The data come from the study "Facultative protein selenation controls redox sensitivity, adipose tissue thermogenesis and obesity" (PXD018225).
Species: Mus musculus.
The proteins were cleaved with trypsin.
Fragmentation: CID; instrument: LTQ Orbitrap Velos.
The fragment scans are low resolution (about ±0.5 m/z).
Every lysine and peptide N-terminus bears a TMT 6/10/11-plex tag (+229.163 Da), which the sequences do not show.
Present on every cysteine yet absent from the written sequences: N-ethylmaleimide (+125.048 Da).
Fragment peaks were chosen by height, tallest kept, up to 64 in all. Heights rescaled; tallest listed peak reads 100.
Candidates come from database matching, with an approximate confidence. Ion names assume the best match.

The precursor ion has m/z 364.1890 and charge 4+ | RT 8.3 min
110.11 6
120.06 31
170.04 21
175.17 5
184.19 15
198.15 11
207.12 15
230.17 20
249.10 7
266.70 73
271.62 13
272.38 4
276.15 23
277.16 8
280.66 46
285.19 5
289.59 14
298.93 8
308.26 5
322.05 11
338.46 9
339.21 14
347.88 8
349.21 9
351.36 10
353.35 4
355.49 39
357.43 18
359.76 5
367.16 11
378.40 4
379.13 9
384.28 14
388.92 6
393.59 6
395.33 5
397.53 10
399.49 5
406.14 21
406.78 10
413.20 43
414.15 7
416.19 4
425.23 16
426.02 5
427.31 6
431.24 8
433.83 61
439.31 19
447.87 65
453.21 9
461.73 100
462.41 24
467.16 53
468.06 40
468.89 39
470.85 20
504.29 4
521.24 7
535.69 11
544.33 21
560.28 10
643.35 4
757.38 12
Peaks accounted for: 175.17 (y1 +R), 276.15 (y2 +T), 413.20 (y3 +H), 207.12 (y3²⁺), 560.28 (y4 +F), 280.66 (y4²⁺), 349.21 (y5²⁺ +H), 406.14 (y6²⁺ +N), 470.85 (y7²⁺ +E), 544.33 (y8²⁺ +F), 367.16 (b1 +H), 184.19 (b1²⁺), 643.35 (b3 +FE), 757.38 (b4 +N), 379.13 (b4²⁺), 447.87 (b5²⁺ +H), 521.24 (b6²⁺ +F), 339.21 (a1), 110.11 (imm. H), 120.06 (imm. F), 414.15 (y3 13C)
Possible peptides: {"HFENHFHTR": 0.99}
Modified residues: only the fixed ones
Elemental formula: C63[13C]4H93N20[15N]O16
Calculated monoisotopic mass: 1452.7214 Da
Precursor error: +3.8 ppm
Explained intensity: 34%
Backbone bonds with an ion: 8 of 8
From protein: DnaJ homolog subfamily B member 9 (Dnajb9, Q9QYI6)
Residues whose order the peaks leave open: none